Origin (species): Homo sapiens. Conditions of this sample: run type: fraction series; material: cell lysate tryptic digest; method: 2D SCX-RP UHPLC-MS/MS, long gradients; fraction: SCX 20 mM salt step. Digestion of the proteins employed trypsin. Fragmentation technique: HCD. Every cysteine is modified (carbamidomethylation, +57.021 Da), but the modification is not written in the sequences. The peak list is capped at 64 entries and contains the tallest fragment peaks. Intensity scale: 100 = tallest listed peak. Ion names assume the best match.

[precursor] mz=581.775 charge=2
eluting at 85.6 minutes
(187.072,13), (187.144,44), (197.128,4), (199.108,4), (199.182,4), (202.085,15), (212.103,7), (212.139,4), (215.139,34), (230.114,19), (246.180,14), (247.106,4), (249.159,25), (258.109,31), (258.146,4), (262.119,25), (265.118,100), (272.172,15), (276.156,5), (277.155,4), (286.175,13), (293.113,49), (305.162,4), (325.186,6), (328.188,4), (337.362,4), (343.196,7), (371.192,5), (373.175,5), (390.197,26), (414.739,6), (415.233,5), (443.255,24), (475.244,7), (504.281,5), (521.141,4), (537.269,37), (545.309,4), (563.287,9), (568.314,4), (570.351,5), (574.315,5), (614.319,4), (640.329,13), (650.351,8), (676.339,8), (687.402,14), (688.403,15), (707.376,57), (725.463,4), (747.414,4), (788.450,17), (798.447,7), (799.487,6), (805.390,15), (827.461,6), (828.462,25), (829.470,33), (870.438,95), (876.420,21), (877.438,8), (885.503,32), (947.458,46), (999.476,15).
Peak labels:
m/z 276.156: y_2
m/z 390.197: y_3
m/z 537.269: y_4
m/z 650.351: y_5
m/z 707.376: y_6
m/z 870.438: y_7
m/z 999.476: y_8
m/z 293.113: b_2
m/z 258.146: y_2-H2O
m/z 373.175: y_3-NH3
m/z 265.118: a_2
Peptide call: YEYGIFNQ[Deamidated]K
How sure: 98%
Chemical formula: C55H75N11O17 | Calculated mass: 1161.5342 Da | Observed mass: 1161.535 Da | Residues whose order the peaks leave open: Q8-K9